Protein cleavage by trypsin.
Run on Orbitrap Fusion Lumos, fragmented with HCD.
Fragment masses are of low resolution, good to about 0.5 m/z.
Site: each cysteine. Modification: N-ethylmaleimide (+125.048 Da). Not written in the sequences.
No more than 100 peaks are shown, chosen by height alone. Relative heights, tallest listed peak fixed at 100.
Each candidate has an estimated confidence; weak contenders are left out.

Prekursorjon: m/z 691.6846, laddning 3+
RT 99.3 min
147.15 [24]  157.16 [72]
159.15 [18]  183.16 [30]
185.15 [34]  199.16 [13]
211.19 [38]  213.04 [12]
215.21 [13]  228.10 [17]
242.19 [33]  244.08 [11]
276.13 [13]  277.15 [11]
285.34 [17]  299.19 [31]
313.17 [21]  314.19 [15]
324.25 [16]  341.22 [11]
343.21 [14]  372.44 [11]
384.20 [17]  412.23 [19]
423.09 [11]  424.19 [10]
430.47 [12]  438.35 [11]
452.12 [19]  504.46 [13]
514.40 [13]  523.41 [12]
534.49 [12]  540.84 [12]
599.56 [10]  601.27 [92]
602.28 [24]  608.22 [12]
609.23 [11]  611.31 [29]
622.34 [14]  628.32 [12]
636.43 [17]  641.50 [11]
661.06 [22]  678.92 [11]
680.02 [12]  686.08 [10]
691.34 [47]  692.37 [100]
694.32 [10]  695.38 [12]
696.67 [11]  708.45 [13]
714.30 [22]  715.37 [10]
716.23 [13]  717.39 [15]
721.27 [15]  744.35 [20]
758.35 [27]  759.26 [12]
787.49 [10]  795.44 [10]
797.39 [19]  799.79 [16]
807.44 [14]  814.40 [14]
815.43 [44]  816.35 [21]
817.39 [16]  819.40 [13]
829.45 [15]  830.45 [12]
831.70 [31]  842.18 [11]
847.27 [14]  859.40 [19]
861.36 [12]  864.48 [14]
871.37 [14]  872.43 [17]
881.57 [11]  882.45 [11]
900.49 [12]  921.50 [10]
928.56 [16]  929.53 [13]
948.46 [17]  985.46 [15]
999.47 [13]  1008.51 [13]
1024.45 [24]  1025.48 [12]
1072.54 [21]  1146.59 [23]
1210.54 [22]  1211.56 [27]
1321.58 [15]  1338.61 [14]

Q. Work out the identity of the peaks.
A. y1 at 147.15, y2 at 276.13, y4 at 601.27, y5 at 714.30, y6 at 861.36, y7 at 1024.45, y9 at 1210.54, y10 at 1338.61, y13++ at 831.70, b2 at 185.15, b3 at 242.19, b4 at 313.17, b5 at 412.23, b7 at 622.34, a2 at 157.16, y4 isotope at 602.28, y5 isotope at 715.37, y7 isotope at 1025.48

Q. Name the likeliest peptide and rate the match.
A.
- AIGAVPLIQGEYM[+15.9949]IPCEK, almost certain